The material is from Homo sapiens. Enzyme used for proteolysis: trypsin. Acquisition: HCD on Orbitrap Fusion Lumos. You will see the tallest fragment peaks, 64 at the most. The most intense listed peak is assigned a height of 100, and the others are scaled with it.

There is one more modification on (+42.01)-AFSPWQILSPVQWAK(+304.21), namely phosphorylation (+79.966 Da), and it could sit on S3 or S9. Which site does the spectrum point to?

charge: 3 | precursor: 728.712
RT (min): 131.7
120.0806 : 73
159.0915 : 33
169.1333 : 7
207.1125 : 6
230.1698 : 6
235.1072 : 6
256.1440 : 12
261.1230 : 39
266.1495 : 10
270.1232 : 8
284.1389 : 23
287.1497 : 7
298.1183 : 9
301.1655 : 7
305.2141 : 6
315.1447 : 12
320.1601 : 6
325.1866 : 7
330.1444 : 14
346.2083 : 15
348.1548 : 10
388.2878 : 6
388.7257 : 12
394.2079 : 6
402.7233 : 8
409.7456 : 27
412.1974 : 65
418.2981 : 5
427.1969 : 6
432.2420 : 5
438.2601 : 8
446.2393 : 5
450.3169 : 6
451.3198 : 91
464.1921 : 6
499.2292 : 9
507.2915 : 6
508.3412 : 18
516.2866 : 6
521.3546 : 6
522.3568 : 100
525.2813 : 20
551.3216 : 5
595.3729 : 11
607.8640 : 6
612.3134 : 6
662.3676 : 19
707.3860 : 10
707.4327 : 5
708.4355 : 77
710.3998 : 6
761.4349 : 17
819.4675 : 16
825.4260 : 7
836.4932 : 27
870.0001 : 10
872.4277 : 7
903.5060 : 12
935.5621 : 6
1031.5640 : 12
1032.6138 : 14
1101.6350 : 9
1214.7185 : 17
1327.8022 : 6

Judged by b3 at 348.1548 and b7 at 872.4277, the fit is to S9 and not to S3. It is on S9, making the peptide (+42.01)-AFSPWQILS(+79.97)PVQWAK(+304.21).

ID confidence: 0.99
Matched peaks: [(522.36, "y2"), (451.32, "y1"), (708.44, "y3"), (120.08, "imm. F"), (412.20, "internal-PWQ"), (261.12, "b2"), (159.09, "imm. W"), (836.49, "y4"), (284.14, "internal-PW"), (525.28, "internal-PWQI"), (1214.72, "y8-H3PO4"), (819.47, "y4-NH3"), (346.21, "y3-NH3^2"), (1032.61, "y6"), (330.14, "b3-H2O"), (315.14, "internal-WQ"), (256.14, "internal-PW-CO"), (348.15, "b3"), (870.00, "y12-H3PO4^2"), (499.23, "internal-SPWQ"), (1101.64, "y7-H3PO4"), (872.43, "b7"), (325.19, "internal-PVQ"), (287.15, "internal-WQ-CO"), (607.86, "y8-H3PO4^2"), (1327.80, "y9-H3PO4"), (207.11, "internal-FS-CO"), (320.16, "a3"), (935.56, "y5"), (427.20, "b4-H2O"), (235.11, "internal-FS"), (305.21, "whole tag"), (551.32, "y7-H3PO4^2")]